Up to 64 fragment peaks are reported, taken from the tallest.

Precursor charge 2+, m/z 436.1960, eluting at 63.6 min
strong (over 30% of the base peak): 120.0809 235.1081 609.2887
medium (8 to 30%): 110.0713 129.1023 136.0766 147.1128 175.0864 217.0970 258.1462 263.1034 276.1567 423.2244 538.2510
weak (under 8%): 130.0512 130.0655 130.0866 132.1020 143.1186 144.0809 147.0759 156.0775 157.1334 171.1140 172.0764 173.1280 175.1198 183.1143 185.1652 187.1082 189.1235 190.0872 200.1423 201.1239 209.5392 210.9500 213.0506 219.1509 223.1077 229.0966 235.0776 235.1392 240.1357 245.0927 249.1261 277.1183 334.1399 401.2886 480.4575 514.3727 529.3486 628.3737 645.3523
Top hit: DFADFEK (high)
Modifications: none; Monoisotopic mass: 870.3759 Da; Error: +1.7 ppm; Share of listed intensity explained: 70%; Precursor neutral mass: 870.377 Da
Peak identities: 120.0809 [immonium F] | 129.1023 [y1-H2O] | 130.0866 [y1-NH3] | 147.1128 [y1] | 235.1081 [a2] | 245.0927 [b2-H2O] | 249.1261 [int(FE-CO)] | 258.1462 [y2-H2O] | 263.1034 [b2] | 276.1567 [y2] | 277.1183 [int(FE)] | 334.1399 [b3] | 423.2244 [y3] | 538.2510 [y4] | 609.2887 [y5]

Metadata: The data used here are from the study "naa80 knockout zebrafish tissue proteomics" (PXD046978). Sample species: Danio rerio. Cleavage enzyme: trypsin. Acquisition: HCD on Orbitrap Exploris 480.